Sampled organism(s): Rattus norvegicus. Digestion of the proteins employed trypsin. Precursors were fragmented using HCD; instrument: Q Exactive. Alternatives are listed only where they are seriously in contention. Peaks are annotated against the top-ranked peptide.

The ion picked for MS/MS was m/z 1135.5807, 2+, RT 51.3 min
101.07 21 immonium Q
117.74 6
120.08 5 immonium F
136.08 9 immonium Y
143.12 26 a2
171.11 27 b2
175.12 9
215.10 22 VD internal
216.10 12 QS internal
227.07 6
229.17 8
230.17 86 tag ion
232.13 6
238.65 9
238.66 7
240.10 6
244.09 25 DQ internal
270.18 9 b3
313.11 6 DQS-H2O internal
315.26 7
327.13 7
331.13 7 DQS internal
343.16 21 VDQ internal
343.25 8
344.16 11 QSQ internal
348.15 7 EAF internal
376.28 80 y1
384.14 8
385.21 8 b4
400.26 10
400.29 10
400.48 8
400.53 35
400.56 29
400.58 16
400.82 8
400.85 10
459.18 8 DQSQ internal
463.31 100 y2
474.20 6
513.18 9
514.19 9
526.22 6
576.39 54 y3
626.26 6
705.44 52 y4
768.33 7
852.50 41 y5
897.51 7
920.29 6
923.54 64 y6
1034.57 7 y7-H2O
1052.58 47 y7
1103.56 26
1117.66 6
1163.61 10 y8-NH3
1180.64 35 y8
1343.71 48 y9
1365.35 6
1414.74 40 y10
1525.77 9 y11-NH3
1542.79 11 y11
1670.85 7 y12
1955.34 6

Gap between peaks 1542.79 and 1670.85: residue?
With a residue mass of 128.06, glutamine (Q) matches the gap of 128.06.

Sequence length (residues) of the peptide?
The peptide is 18 residues long.

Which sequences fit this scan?
  GIVDQSQQAYQEAFEISK[TMT6plex] | 0.99